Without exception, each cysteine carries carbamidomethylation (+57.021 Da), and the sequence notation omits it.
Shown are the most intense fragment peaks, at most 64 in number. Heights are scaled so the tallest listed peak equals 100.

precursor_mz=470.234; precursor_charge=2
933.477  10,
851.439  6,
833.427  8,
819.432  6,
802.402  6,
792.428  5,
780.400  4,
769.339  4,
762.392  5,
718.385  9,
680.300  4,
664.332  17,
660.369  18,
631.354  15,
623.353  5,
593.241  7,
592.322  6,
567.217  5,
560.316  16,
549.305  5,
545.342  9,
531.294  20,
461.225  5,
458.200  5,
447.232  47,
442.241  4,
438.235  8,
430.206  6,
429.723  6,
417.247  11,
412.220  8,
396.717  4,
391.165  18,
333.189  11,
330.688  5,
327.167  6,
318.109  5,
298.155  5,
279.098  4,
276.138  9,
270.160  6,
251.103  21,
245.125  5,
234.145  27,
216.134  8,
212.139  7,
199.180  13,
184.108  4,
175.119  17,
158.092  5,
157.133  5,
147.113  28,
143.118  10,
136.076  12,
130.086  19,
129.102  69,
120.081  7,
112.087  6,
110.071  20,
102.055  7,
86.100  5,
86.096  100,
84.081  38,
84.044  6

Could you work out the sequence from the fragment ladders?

The precursor at m/z 470.234, charge 2+, has a neutral mass of 938.453 Da.

The y series is read from the C-terminus and starts from water plus a proton (19.018):
y1 147.113: +128.095 = K
y2 234.145: +87.032 = S
y 549.305: +315.160 = a gap that this step does not resolve
y 664.332: +115.027 = D
y 792.428: +128.096 = K
Remaining mass between the last y ion and MH+: 147.03 = M(+15.99)

b series read N-terminus first; origin at a proton (1.007):
b2 276.138: +275.131 = perhaps F + Q, or K + M(+15.99) (order unknown)
b3 391.165: +115.027 = D
b 593.241: +202.076 = perhaps A + M, or D + S, or T + T (order unknown)
Step from the final b ion to the whole peptide (MH+ - H2O): 328.21 = a gap that this step does not resolve

The complement of y 234.145 lies 113.08 from b 593.241: L/I

Result: M(ox)KD(202.076 Da)LSK, incomplete where a mass is shown. L is written for L/I.

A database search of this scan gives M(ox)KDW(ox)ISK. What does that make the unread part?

W(ox) accounts for the 202.076 gap (calc. 202.074).
Peptide mass: 938.453 Da (calculated).

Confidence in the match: 99%
Assigned peaks: imm(K-NH3) (84.081) | imm(L/I) (86.096) | y1-H2O (129.102) | y1-NH3 (130.086) | y1 (147.113) | b2-CH4SO (212.139) | y2-H2O (216.134) | y2 (234.145) | b2 (276.138) | b3-CH4SO (327.167) | b3 (391.165) | y6++ (396.717) | prec-CH4SO++ (438.235) | prec-H2O++ (461.225) | y4-H2O (531.294) | y4 (549.305) | b4 (593.241) | y5 (664.332) | y6 (792.428)